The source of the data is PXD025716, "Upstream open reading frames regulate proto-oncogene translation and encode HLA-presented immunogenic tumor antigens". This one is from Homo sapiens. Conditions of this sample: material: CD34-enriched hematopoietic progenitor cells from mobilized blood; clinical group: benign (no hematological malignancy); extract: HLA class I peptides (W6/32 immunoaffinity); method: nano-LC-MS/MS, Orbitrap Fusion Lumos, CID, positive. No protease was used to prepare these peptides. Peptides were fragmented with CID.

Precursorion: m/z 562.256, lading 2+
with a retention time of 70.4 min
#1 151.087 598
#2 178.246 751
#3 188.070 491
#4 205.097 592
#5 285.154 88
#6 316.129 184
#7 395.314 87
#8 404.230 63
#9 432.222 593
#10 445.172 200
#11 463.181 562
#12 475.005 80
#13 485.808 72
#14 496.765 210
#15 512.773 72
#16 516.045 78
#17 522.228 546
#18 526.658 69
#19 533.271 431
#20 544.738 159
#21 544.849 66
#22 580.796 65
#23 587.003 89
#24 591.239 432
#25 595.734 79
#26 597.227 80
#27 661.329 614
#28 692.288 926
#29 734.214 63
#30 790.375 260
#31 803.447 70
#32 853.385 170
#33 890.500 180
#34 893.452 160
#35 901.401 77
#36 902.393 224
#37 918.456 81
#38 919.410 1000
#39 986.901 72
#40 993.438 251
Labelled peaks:
205.097,y1
285.154,b3
316.129,y2-18
404.230,a4
432.222,b4
445.172,y3-18
463.181,y3
533.271,b5
591.239,y4
661.329,b6
692.288,y5
790.375,b7
901.401,b8-18
902.393,b8-17
919.410,b8
Leading candidate: AVNFTQEEW 99%
Calculated mass: 1122.4982 Da
Share of listed intensity explained: 57%
Bonds covered: 6 of 8
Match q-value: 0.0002
Precursor neutral mass: 1122.497 Da
Order taken from the database: A1-N3